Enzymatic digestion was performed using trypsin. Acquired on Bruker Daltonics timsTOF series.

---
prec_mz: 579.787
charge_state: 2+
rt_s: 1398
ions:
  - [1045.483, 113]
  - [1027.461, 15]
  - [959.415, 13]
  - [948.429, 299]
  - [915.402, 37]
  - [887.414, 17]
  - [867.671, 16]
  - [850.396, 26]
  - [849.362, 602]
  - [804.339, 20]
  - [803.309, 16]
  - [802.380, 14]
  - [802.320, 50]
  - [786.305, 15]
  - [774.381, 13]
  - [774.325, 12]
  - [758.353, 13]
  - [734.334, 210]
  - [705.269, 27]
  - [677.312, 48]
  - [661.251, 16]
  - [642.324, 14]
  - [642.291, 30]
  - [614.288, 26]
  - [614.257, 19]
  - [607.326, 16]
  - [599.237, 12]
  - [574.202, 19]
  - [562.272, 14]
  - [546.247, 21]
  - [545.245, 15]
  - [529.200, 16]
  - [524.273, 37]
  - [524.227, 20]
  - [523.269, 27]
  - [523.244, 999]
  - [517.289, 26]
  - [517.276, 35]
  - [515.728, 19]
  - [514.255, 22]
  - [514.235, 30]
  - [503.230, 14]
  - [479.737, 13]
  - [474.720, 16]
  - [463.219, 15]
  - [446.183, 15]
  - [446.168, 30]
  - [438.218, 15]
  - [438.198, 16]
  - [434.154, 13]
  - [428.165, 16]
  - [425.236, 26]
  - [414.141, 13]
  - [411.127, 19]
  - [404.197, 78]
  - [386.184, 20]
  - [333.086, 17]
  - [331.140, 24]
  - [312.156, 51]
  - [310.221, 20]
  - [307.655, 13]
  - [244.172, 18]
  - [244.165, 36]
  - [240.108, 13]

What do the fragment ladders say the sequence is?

A precursor at m/z 579.787 with charge 2+ means a neutral mass of 1157.559 Da.

From the C-terminus, the y series, with water plus one proton (19.018) as its origin:
y2 244.165: +225.147 = a gap (could be K + P, in either order)
y3 404.197: +160.032 = C(+57.02)
y4 517.276: +113.079 = L/I
y5 677.312: +160.036 = C(+57.02)
y6 734.334: +57.022 = G
y7 849.362: +115.028 = D
y8 948.429: +99.067 = V
y9 1045.483: +97.054 = P
From the final y ion to the whole peptide (MH+): 113.08 = L/I

Beginning at a proton (1.007), read the b ions from the N-terminus:
b ion 425.236: +424.229 = a gap, left open
b ion 642.291: +217.055 = a gap (could be C(+57.02) + G, in either order)
b ion 915.402: +273.111 = a gap (could be C(+57.02) + L/I, or S + W, in either order)
Mass difference, last b ion to MH+ minus H2O: 225.15 = a gap (could be K + P, in either order)

That gives LPVDGC(cam)LC(cam)[gap 225.147]; these steps do not settle the rest. L stands for leucine or isoleucine, which have the same mass.

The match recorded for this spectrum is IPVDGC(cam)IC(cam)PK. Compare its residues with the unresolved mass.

- PK: calculated 225.148, observed 225.147
The whole peptide comes to 1157.557 Da, against 1157.559 measured.

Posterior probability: 0.99
Peak annotations: y2 at 244.165, internal PVD at 312.156, internal DGC(cam) at 333.086, y3-H2O at 386.184, y3 at 404.197, b4 at 425.236, internal C(cam)IC(cam) at 434.154, internal DGC(cam)I at 446.168, y8(2+) at 474.720, y9-H2O(2+) at 514.235, y4 at 517.276, y9(2+) at 523.244, b6 at 642.291, y5 at 677.312, y6 at 734.334, y7 at 849.362, a8 at 887.414, b8 at 915.402, y8 at 948.429, y9-H2O at 1027.461, y9 at 1045.483